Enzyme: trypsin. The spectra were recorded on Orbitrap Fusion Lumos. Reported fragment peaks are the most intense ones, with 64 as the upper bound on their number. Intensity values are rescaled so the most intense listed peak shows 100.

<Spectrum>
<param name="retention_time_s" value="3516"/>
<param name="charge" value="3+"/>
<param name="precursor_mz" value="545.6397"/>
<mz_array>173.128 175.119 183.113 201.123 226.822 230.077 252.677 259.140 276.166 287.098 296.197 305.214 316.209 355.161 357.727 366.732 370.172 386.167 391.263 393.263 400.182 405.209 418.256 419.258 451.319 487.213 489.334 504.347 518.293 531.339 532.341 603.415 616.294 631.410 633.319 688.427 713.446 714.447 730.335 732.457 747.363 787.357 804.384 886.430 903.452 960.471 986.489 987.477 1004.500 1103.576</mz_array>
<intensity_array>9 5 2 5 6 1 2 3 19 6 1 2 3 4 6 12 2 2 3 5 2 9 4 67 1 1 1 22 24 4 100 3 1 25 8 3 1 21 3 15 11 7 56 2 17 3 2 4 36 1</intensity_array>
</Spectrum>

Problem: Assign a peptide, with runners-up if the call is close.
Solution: [+304.2071]-NIVTVGNDIETR (firm, 99%)

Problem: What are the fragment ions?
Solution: int(VT-CO) at 173.128, y(1) at 175.119, int(VT-H2O) at 183.113, int(VT) at 201.123, int(ND) at 230.077, y(2)-NH3 at 259.140, y(2) at 276.166, int(GND) at 287.098, intact tag at 305.214, int(VGND) at 386.167, a(1) at 391.263, int(GNDI) at 400.182, y(3) at 405.209, b(1) at 419.258, a(2) at 504.347, y(4) at 518.293, b(2) at 532.341, a(3) at 603.415, y(5)-NH3 at 616.294, b(3) at 631.410, y(5) at 633.319, b(4)-H2O at 714.447, y(6)-NH3 at 730.335, b(4) at 732.457, y(6) at 747.363, y(7)-NH3 at 787.357, y(7) at 804.384, y(8)-NH3 at 886.430, y(8) at 903.452, y(9)-H2O at 986.489, y(9)-NH3 at 987.477, y(9) at 1004.500, y(10) at 1103.576

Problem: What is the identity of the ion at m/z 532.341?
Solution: m/z 532.341 = b(2); the first 2 residues (NI), charge 1+.

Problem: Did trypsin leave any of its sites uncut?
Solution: The peptide contains none.

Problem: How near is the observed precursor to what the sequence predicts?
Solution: Theoretical m/z = 545.6393, thus error = +0.8 ppm.